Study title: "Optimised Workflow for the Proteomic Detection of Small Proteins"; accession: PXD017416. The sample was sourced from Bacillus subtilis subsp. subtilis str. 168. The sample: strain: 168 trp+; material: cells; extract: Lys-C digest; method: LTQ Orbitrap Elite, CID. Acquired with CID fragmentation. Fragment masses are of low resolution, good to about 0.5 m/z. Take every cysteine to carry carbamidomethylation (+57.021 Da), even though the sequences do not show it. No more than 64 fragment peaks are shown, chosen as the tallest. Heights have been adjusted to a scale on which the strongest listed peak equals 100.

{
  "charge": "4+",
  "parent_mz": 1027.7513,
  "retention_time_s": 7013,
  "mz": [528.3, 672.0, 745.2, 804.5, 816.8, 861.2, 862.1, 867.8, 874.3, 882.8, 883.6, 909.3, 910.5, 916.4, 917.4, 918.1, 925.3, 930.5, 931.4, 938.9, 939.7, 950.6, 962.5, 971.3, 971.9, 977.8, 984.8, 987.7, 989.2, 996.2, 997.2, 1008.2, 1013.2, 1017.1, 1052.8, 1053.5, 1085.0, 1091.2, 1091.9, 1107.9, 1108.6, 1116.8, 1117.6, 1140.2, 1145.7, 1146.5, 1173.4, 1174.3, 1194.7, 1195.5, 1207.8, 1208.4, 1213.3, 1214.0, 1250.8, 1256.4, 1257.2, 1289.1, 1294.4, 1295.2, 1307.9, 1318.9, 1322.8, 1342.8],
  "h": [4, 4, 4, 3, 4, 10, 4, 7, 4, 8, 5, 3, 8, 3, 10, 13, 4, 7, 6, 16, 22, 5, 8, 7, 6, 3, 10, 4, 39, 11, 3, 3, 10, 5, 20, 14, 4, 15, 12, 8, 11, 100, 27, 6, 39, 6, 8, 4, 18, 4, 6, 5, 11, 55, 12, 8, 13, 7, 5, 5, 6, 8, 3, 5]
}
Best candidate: unknown
Observed mass: 4106.976 Da